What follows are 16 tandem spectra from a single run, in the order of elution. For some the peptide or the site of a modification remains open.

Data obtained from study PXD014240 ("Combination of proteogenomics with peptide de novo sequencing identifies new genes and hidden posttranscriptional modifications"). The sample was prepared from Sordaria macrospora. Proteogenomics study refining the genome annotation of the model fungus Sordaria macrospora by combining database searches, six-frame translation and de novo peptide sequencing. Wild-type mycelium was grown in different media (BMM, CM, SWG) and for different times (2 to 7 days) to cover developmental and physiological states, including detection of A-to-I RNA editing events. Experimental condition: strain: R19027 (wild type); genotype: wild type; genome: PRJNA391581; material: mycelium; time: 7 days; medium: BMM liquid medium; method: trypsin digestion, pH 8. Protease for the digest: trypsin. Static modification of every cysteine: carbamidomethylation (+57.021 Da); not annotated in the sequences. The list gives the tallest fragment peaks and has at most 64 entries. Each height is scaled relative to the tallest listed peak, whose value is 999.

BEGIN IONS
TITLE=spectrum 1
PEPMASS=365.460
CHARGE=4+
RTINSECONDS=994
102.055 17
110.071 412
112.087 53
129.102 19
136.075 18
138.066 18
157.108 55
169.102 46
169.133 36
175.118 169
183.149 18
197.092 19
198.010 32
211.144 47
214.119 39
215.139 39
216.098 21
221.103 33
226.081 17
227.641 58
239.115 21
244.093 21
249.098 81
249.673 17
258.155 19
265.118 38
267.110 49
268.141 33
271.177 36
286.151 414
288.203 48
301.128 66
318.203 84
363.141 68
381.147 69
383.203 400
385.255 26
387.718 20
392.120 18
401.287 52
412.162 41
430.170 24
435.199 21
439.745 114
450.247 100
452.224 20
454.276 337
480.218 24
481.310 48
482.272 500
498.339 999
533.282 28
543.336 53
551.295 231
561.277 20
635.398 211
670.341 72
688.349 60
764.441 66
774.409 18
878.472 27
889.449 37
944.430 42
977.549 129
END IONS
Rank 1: REPVVNEHPIIR
Match probability: 0.99
Peak identities: {"immonium E": 102.055, "immonium H": 110.071, "immonium R-NH3": 112.087, "y1-H2O": 157.108, "y1": 175.118, "internal PI-CO": 183.149, "internal PI": 211.144, "internal VN": 214.119, "internal NE-CO": 216.098, "internal NE-H2O": 226.081, "internal EH-CO": 239.115, "internal NE": 244.093, "internal EH-H2O": 249.098, "y4++": 249.673, "a2": 258.155, "internal EH": 267.110, "b2-H2O": 268.141, "y2-NH3": 271.177, "b2": 286.151, "y2": 288.203, "y5++": 318.203, "b3": 383.203, "y3": 401.287, "y7++": 439.745, "a4": 454.276, "internal VNEH": 480.218, "y4-NH3": 481.310, "b4": 482.272, "y4": 498.339, "y5": 635.398, "y6": 764.441, "y8": 977.549}

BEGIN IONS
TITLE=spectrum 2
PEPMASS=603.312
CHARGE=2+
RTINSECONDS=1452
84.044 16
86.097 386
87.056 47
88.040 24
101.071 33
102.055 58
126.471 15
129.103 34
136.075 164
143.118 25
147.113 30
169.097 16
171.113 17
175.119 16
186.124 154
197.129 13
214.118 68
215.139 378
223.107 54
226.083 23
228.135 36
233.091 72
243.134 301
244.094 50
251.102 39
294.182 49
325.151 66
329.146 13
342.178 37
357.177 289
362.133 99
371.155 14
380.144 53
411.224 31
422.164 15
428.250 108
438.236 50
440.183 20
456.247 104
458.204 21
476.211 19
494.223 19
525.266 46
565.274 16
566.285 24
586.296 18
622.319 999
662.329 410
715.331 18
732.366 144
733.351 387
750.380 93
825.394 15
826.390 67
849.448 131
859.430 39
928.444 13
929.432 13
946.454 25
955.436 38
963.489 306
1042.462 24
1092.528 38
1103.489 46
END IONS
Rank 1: LENVQPSGSFK
Match probability: 0.99
Peak identities: {"immonium E-H2O": 84.044, "immonium L/I": 86.097, "immonium N": 87.056, "immonium Q": 101.071, "immonium E": 102.055, "y1-H2O": 129.103, "y1": 147.113, "internal NV-CO": 186.124, "internal NV": 214.118, "a2": 215.139, "internal EN-H2O": 226.083, "internal VQ": 228.135, "b2": 243.134, "internal EN": 244.094, "y2": 294.182, "internal PSGS": 329.146, "internal NVQ": 342.178, "b3": 357.177, "a4": 428.250, "y4": 438.236, "b4": 456.247, "internal PSGSF": 476.211, "y5": 525.266, "b5-H2O": 566.285, "y6": 622.319, "y7-H2O": 732.366, "y7-NH3": 733.351, "y7": 750.380, "y8": 849.448, "y9-NH3": 946.454, "y9": 963.489, "y10": 1092.528}

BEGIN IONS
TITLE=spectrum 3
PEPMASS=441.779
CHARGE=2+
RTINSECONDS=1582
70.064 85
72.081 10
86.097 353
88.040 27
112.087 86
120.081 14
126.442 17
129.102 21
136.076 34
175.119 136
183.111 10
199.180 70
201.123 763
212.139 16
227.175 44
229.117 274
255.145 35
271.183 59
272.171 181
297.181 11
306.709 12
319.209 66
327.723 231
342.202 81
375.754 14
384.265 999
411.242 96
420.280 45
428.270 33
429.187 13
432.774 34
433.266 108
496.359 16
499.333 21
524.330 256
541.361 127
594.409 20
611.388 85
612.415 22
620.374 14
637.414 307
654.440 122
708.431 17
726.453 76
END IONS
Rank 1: DILLRPR
Match probability: 0.99
Peak identities: {"immonium P": 70.064, "immonium L/I": 86.097, "a1": 88.040, "immonium R-NH3": 112.087, "y1": 175.119, "internal IL-CO": 199.180, "a2": 201.123, "internal IL": 227.175, "b2": 229.117, "y2-NH3": 255.145, "y4++": 271.183, "y2": 272.171, "y5-NH3++": 319.209, "y5++": 327.723, "b3": 342.202, "y6-NH3++": 375.754, "y6++": 384.265, "y3-NH3": 411.242, "y3": 428.270, "precursor-H2O++": 432.774, "precursor-NH3++": 433.266, "internal ILLR": 496.359, "y4-NH3": 524.330, "y4": 541.361, "b5": 611.388, "y5-NH3": 637.414, "y5": 654.440, "b6": 708.431}

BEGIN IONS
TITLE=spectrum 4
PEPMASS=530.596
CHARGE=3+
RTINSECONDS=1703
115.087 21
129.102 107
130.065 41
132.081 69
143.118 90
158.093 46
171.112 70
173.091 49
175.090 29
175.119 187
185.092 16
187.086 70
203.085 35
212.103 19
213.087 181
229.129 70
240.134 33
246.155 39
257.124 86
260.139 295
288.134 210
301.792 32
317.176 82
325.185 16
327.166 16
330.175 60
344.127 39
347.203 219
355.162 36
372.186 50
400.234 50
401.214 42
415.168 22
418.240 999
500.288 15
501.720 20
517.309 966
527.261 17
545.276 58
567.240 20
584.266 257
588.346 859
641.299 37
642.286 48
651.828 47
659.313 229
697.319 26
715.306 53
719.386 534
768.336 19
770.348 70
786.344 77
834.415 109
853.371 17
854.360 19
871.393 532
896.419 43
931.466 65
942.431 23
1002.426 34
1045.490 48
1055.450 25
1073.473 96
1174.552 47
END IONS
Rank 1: TWKENPDMAVATAR
Match probability: 0.99
Peak identities: {"internal AV-CO": 143.118, "y1-NH3": 158.093, "internal AV": 171.112, "internal AT": 173.091, "internal MA-CO": 175.090, "y1": 175.119, "internal PD-CO": 185.092, "internal MA": 203.085, "internal NP": 212.103, "internal PD": 213.087, "y2-NH3": 229.129, "y2": 246.155, "a2": 260.139, "b2": 288.134, "y3-NH3": 330.175, "internal PDM": 344.127, "y3": 347.203, "internal KEN": 372.186, "y4-H2O": 400.234, "y4-NH3": 401.214, "y4": 418.240, "b8++": 501.720, "y5": 517.309, "b4-H2O": 527.261, "b4": 545.276, "y6": 588.346, "b5-H2O": 641.299, "b5-NH3": 642.286, "y12++": 651.828, "b5": 659.313, "y7": 719.386, "y8": 834.415, "b7-NH3": 854.360, "b7": 871.393, "y9": 931.466, "b8": 1002.426, "b9-H2O": 1055.450, "b9": 1073.473, "y11": 1174.552}

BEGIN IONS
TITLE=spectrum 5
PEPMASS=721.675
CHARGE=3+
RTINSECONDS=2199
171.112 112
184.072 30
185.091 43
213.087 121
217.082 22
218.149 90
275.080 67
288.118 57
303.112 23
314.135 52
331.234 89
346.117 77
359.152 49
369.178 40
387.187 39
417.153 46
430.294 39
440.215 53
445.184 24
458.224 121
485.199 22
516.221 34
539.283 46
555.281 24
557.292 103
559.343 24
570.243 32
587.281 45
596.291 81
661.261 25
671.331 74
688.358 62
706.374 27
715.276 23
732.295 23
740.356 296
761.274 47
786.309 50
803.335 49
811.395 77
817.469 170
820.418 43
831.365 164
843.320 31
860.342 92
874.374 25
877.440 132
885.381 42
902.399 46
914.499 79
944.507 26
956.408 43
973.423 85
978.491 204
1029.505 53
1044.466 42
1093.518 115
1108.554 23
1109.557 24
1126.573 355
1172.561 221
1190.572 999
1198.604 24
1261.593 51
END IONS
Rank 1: VASEAVNCAAPDTGNM(ox)EVLAK
Match probability: 0.99
Peak identities: {"b2": 171.112, "internal PD-CO": 185.091, "internal PD": 213.087, "internal SE": 217.082, "y2": 218.149, "internal NC": 275.080, "internal ASE": 288.118, "internal CAA": 303.112, "internal PDT": 314.135, "y3": 331.234, "internal NCA": 346.117, "internal ASEA": 359.152, "b4-H2O": 369.178, "b4": 387.187, "internal NCAA": 417.153, "b5-H2O": 440.215, "internal AVNC": 445.184, "b5": 458.224, "internal PDTGN": 485.199, "b6-H2O": 539.283, "b6": 557.292, "y5": 559.343, "y11-NH3++": 587.281, "b7": 671.331, "y6-H2O": 688.358, "y6": 706.374, "y7": 820.418, "b8": 831.365, "y8": 877.440, "b9-NH3": 885.381, "b9": 902.399, "b10-NH3": 956.408, "y9": 978.491, "y10": 1093.518, "y11-CH4SO": 1126.573, "y11-H2O": 1172.561, "y11": 1190.572, "y12": 1261.593}

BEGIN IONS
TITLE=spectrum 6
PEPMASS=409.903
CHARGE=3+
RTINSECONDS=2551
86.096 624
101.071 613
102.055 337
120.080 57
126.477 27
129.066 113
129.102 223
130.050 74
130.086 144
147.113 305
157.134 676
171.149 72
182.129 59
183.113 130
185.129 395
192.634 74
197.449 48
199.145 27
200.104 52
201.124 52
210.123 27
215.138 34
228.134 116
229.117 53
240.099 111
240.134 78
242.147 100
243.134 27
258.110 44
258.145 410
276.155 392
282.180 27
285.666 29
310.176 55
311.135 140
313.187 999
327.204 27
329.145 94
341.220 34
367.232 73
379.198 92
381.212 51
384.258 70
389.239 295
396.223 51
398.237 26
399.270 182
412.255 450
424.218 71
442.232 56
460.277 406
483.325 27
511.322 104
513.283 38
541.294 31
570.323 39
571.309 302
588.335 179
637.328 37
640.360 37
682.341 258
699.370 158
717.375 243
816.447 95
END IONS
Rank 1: ALQVVEQAIEK
Match probability: 0.99
Peak identities: {"immonium L/I": 86.096, "immonium Q": 101.071, "immonium E": 102.055, "y1-H2O": 129.102, "y1-NH3": 130.086, "y1": 147.113, "a2": 157.134, "internal VV-CO": 171.149, "b2": 185.129, "internal VV": 199.145, "internal QA": 200.104, "internal VE-CO": 201.124, "internal IE-CO": 215.138, "internal QV": 228.134, "internal VE": 229.117, "internal EQ-H2O": 240.099, "internal IE": 243.134, "internal EQ": 258.110, "y2-H2O": 258.145, "y2": 276.155, "y5-H2O++": 285.666, "internal EQA-H2O": 311.135, "b3": 313.187, "internal QVV": 327.204, "internal EQA": 329.145, "internal LQV": 341.220, "a4": 384.258, "y3": 389.239, "b4": 412.255, "internal EQAI": 442.232, "y4": 460.277, "a5": 483.325, "b5": 511.322, "y9-H2O++": 513.283, "y5-H2O": 570.323, "y5-NH3": 571.309, "y5": 588.335, "b6": 640.360, "y6-H2O": 699.370, "y6": 717.375, "y7": 816.447}

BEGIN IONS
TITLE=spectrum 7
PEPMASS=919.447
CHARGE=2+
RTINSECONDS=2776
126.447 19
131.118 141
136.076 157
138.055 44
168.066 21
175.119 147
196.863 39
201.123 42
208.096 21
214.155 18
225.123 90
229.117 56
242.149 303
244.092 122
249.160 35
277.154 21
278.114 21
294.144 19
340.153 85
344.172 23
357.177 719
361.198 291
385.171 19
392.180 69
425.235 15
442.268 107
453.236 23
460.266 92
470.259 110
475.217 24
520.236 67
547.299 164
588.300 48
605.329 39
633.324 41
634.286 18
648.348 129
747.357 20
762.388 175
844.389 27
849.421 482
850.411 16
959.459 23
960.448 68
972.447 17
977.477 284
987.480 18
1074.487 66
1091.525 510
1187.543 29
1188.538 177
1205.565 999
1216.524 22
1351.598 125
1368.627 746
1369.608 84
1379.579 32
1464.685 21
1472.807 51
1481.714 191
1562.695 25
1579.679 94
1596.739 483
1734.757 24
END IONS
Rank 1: LQDLYNNQSNTSVWR
Match probability: 0.99
Peak identities: {"immonium Y": 136.076, "y1": 175.119, "internal DL-CO": 201.123, "a2": 214.155, "b2-NH3": 225.123, "internal DL": 229.117, "b2": 242.149, "internal QD": 244.092, "internal LY-CO": 249.160, "internal LY": 277.154, "internal YN": 278.114, "b3-NH3": 340.153, "y2-NH3": 344.172, "b3": 357.177, "y2": 361.198, "internal DLY": 392.180, "a4": 442.268, "b4-NH3": 453.236, "y3": 460.266, "b4": 470.259, "internal QDLY": 520.236, "y4": 547.299, "a5": 605.329, "b5": 633.324, "y5": 648.348, "y6": 762.388, "b7-NH3": 844.389, "y7": 849.421, "y8-NH3": 960.448, "b8-NH3": 972.447, "y8": 977.477, "y9-NH3": 1074.487, "y9": 1091.525, "y10-NH3": 1188.538, "y10": 1205.565, "y11-NH3": 1351.598, "y11": 1368.627, "y12-NH3": 1464.685, "y12": 1481.714, "y13": 1596.739}

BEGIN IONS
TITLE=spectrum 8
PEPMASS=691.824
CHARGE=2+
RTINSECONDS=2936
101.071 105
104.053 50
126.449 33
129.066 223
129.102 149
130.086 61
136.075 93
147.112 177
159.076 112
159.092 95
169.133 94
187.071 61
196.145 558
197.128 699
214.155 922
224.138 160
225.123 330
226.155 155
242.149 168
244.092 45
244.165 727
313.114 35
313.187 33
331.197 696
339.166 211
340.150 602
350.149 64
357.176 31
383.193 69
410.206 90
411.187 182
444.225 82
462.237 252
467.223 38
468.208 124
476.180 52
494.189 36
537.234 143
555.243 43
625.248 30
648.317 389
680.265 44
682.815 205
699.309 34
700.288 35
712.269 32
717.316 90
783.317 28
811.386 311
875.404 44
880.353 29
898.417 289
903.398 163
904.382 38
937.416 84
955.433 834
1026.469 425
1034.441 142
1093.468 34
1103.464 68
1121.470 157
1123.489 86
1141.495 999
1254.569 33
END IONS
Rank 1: QIDAGSYWMSPK
Match probability: 0.99
Peak identities: {"a1": 101.071, "immonium M": 104.053, "internal AG": 129.066, "y1-H2O": 129.102, "y1-NH3": 130.086, "immonium Y": 136.075, "y1": 147.112, "internal DA-CO": 159.076, "immonium W": 159.092, "internal DA": 187.071, "a2": 214.155, "b2-H2O": 224.138, "b2-NH3": 225.123, "y2-H2O": 226.155, "b2": 242.149, "internal DAG": 244.092, "y2": 244.165, "y3-H2O": 313.187, "y3": 331.197, "b3-H2O": 339.166, "b3-NH3": 340.150, "internal YW": 350.149, "b3": 357.176, "b4-H2O": 410.206, "b4-NH3": 411.187, "y4-H2O": 444.225, "y4": 462.237, "b5-H2O": 467.223, "b5-NH3": 468.208, "b6-NH3": 555.243, "y5": 648.317, "precursor-H2O++": 682.815, "b7-H2O": 717.316, "y6": 811.386, "y7": 898.417, "b8-H2O": 903.398, "b8-NH3": 904.382, "y8-H2O": 937.416, "y8": 955.433, "y9": 1026.469, "b9-H2O": 1034.441, "b10-H2O": 1121.470, "y10-H2O": 1123.489, "y10": 1141.495, "y11": 1254.569}

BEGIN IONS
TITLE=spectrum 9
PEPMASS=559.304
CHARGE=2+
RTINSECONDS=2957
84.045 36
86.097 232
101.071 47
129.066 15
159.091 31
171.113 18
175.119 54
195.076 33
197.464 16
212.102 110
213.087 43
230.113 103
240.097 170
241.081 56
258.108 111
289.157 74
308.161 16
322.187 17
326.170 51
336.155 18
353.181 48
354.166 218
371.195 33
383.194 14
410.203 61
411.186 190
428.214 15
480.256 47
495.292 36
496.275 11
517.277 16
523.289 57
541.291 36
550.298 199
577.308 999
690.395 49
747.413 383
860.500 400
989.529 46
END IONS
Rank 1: AVAEGLAKCAK
Match probability: 0.80
Peak identities: {"immonium E-H2O": 84.045, "immonium L/I": 86.097, "b2": 171.113, "internal AEG-H2O": 240.097, "internal AEG": 258.108, "y5++": 289.157, "b4-H2O": 353.181, "b4": 371.195, "b5-H2O": 410.203, "b5": 428.214, "b6-H2O": 523.289, "b6": 541.291, "precursor-H2O++": 550.298, "y5": 577.308, "y6": 690.395, "y7": 747.413}

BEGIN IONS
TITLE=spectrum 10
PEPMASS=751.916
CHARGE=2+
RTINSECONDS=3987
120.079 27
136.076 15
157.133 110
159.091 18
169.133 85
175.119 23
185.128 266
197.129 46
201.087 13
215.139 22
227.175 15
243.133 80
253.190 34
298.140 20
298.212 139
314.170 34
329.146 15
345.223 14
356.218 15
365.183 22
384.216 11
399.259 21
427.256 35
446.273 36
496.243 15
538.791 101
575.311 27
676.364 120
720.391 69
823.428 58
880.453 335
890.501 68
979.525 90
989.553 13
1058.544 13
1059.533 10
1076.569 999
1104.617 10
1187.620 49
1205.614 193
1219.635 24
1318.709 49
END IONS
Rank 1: ALIEPVGFTETGLR
Match probability: 0.99
Peak identities: {"immonium F": 120.079, "a2": 157.133, "internal PV-CO": 169.133, "y1": 175.119, "b2": 185.128, "internal PV": 197.129, "internal IE-CO": 215.139, "internal LI": 227.175, "internal IE": 243.133, "b3": 298.212, "y3": 345.223, "internal LIE": 356.218, "a4": 399.259, "b4": 427.256, "y4": 446.273, "y10++": 538.791, "y5": 575.311, "y6": 676.364, "y7": 823.428, "y8": 880.453, "y9": 979.525, "y10": 1076.569, "y11-H2O": 1187.620, "y11": 1205.614, "y12": 1318.709}

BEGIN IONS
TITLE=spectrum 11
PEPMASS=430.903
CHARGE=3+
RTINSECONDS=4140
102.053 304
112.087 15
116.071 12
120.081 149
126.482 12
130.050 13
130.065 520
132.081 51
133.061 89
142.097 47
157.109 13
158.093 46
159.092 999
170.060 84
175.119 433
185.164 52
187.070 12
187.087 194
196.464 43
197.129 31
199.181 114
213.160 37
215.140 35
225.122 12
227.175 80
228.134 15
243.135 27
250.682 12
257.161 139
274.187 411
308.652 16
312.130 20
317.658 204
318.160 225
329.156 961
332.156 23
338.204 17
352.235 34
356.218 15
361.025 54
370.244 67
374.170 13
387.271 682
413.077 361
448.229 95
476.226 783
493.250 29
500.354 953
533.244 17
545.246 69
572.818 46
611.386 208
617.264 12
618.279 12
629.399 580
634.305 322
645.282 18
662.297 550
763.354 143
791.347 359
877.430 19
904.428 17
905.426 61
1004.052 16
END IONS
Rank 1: RGDFWELLVR
Match probability: 0.99
Peak identities: {"immonium R-NH3": 112.087, "immonium F": 120.081, "y1-H2O": 157.109, "y1-NH3": 158.093, "immonium W": 159.092, "y1": 175.119, "internal LV-CO": 185.164, "internal LL-CO": 199.181, "internal LV": 213.160, "internal EL-CO": 215.140, "internal EL-H2O": 225.122, "internal LL": 227.175, "internal EL": 243.135, "y4++": 250.682, "y2-NH3": 257.161, "y2": 274.187, "b3-NH3": 312.130, "b3": 329.156, "internal ELL": 356.218, "y3-NH3": 370.244, "y3": 387.271, "a4": 448.229, "b4": 476.226, "y4": 500.354, "y5-H2O": 611.386, "y5": 629.399, "a5": 634.305, "b5-NH3": 645.282, "b5": 662.297, "a6": 763.354, "b6": 791.347, "b7": 904.428}

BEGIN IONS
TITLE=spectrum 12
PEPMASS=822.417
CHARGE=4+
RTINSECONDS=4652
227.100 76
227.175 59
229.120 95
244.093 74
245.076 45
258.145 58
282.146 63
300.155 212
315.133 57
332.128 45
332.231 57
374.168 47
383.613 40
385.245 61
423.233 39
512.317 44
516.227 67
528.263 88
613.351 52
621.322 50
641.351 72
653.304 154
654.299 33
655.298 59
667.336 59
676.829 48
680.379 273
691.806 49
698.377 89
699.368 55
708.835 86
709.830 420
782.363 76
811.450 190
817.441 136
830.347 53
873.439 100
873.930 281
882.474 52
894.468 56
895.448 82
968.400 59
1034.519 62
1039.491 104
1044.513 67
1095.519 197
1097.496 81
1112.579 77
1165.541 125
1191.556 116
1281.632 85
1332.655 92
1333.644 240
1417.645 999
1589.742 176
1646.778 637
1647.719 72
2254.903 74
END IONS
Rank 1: LADIDLGLAQTVAEMVGGEAPTTTDHPNHGKK
Match probability: 0.90
Peak identities: {"internal GGE": 244.093, "b3-H2O": 282.146, "b3": 300.155, "internal AEM": 332.128, "y3": 332.231, "internal PTTTD": 516.227, "b5": 528.263, "a6": 613.351, "b6": 641.351, "y6": 680.379, "b7": 698.377, "b8": 811.450, "y7": 817.441, "y17++": 873.439, "y12": 1332.655, "y15": 1589.742, "y16": 1646.778}

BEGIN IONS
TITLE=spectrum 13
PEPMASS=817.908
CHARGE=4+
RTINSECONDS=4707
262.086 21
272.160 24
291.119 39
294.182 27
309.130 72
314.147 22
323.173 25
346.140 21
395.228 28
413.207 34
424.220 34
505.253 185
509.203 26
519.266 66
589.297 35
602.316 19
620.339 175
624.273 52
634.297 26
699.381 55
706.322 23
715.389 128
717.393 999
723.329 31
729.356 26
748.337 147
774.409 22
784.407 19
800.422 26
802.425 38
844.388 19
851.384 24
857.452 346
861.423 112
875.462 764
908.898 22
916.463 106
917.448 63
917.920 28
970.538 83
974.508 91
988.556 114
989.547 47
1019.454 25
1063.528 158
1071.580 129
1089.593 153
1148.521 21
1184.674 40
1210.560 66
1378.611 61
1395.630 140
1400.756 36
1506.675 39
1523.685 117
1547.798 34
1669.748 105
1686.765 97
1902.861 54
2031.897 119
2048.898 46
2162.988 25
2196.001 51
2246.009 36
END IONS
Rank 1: SNDLGHPVSIDEAEKHVFGYVLLNDWSAR
Match probability: 0.90
Peak identities: {"y4": 519.266, "y15+++": 602.316, "b6": 624.273, "y5": 634.297, "y6": 748.337, "y7-NH3": 844.388, "y7": 861.423, "b25+++": 917.448, "y8": 974.508, "b20": 2196.001}

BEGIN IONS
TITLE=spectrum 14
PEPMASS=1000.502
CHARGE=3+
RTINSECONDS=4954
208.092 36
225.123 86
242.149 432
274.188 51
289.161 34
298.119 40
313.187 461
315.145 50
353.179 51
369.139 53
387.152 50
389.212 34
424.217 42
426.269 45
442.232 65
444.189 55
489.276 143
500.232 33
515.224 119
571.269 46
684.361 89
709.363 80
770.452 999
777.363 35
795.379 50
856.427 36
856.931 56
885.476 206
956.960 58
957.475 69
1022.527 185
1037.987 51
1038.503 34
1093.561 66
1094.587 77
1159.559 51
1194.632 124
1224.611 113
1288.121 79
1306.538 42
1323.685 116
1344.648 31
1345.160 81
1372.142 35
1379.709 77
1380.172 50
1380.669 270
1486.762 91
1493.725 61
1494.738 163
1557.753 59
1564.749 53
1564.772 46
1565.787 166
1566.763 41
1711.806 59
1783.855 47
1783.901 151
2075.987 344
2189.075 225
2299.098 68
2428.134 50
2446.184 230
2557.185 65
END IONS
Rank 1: IQALEEQLYEAFANGQTAHDPALSLNR
Match probability: 0.99
Peak identities: {"b2-NH3": 225.123, "b2": 242.149, "y2": 289.161, "b3": 313.187, "internal EEQ-H2O": 369.139, "internal EEQ": 387.152, "b4": 426.269, "y4": 489.276, "internal LEEQ": 500.232, "b6": 684.361, "y7": 770.452, "b7-NH3": 795.379, "y16++": 856.427, "y16++ M+1": 856.931, "y8": 885.476, "y9": 1022.527, "y19++": 1037.987, "y10": 1093.561, "y11": 1194.632, "y13": 1379.709, "y14": 1493.725, "y15": 1564.772, "y21-NH3": 2299.098, "y22-NH3": 2428.134, "y23-NH3": 2557.185}

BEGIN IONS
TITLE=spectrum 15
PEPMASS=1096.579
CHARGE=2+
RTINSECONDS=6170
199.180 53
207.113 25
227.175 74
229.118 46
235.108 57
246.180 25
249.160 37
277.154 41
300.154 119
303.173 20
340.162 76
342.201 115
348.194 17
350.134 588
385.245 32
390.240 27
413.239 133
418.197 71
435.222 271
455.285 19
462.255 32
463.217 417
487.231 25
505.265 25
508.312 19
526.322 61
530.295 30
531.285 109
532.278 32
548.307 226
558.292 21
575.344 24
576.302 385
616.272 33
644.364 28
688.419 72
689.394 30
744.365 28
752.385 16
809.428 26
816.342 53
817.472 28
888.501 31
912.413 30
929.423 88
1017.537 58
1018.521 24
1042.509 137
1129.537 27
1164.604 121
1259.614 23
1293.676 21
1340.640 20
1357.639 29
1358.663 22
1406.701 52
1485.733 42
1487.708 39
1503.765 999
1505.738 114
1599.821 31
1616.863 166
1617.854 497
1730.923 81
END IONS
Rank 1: YADLILPNQFEAELLSEVK
Match probability: 0.99
Peak identities: {"internal LI-CO": 199.180, "a2": 207.113, "internal LI": 227.175, "internal DL": 229.118, "b2": 235.108, "y2": 246.180, "internal ADL": 300.154, "internal PNQ": 340.162, "internal DLI": 342.201, "b3": 350.134, "internal ADLI": 413.239, "a4": 435.222, "internal DLIL": 455.285, "y4": 462.255, "b4": 463.217, "internal PNQF": 487.231, "a5": 548.307, "b5-H2O": 558.292, "y5": 575.344, "b5": 576.302, "internal PNQFE": 616.272, "y6": 688.419, "b6": 689.394, "y13++": 752.385, "y7": 817.472, "y8": 888.501, "y9": 1017.537, "y10": 1164.604, "b12-NH3": 1358.663, "y12": 1406.701, "y13-H2O": 1485.733, "b13-NH3": 1487.708, "y13": 1503.765, "b14-H2O": 1599.821, "y14": 1616.863, "b15": 1730.923}

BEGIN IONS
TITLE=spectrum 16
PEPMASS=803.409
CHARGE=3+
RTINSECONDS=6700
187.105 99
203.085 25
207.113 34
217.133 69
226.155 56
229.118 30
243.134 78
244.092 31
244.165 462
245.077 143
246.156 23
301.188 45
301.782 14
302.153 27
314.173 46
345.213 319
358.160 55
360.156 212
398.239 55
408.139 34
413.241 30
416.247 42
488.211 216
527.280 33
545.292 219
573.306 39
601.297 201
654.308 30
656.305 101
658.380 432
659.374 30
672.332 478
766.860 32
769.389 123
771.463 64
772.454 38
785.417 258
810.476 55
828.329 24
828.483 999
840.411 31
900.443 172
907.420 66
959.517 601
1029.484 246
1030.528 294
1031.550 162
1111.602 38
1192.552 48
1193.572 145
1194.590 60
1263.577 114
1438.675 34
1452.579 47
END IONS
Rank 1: SVPFDQLAIDEYAMGILEATPK
Match probability: 0.90
Peak identities: {"b2": 187.105, "internal AM": 203.085, "y2-H2O": 226.155, "internal ID": 229.118, "internal LE": 243.134, "internal DQ": 244.092, "y2": 244.165, "internal DE": 245.077, "internal MGI": 302.153, "internal LEA": 314.173, "y3": 345.213, "internal IDE": 358.160, "internal PFD": 360.156, "y4-H2O": 398.239, "internal DEY": 408.139, "internal LAID": 413.241, "y4": 416.247, "internal PFDQ": 488.211, "y5-H2O": 527.280, "y5": 545.292, "internal PFDQL": 601.297, "b6-H2O": 656.305, "y6": 658.380, "internal PFDQLA": 672.332, "b7-H2O": 769.389, "y7": 771.463, "y8-H2O": 810.476, "y8": 828.483, "b8-H2O": 840.411, "y9": 959.517}